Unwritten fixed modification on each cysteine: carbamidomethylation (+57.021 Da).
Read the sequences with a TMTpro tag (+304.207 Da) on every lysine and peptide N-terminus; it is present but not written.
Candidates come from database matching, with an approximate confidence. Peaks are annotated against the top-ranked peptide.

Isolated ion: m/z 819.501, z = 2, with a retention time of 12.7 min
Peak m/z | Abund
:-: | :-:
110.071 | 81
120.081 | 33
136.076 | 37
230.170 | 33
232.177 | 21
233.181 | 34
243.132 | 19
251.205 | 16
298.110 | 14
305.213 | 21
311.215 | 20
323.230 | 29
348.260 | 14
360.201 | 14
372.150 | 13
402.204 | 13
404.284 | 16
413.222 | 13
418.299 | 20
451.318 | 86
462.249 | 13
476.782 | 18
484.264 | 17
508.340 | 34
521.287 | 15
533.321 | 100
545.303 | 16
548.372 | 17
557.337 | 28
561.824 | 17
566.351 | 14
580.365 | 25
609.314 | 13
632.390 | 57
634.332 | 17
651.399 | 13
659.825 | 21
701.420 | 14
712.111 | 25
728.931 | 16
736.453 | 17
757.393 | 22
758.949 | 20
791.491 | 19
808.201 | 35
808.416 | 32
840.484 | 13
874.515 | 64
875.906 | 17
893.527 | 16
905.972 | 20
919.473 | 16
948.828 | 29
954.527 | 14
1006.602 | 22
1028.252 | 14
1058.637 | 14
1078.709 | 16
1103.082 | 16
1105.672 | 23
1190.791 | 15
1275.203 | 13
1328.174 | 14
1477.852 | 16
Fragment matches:
y(1) 451.318
y(2) 580.365
y(3) 651.399
y(5) 893.527
y(6) 1006.602
y(7) 1105.672
b(1) 418.299
b(2) 533.321
b(3) 632.390
b(5) 874.515
b(7) 1058.637
whole tag 305.213
Matches: {"LDVLELAEK": "almost certain, 99%"}
Calculated mass: 1636.9897 Da
Bond coverage: 8 of 8
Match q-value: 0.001
Taxon: Homo sapiens
Cleavage: one end was not made by the enzyme
Order not shown by the fragments: none

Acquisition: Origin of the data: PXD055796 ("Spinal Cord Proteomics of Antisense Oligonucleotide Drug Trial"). The sample originates from Homo sapiens. The sample: run type: fraction series; material: spinal cord tissue; extract: high-pH reversed-phase peptide fraction; fraction: 86. The digest was prepared with trypsin. Measured on Orbitrap Astral (HCD).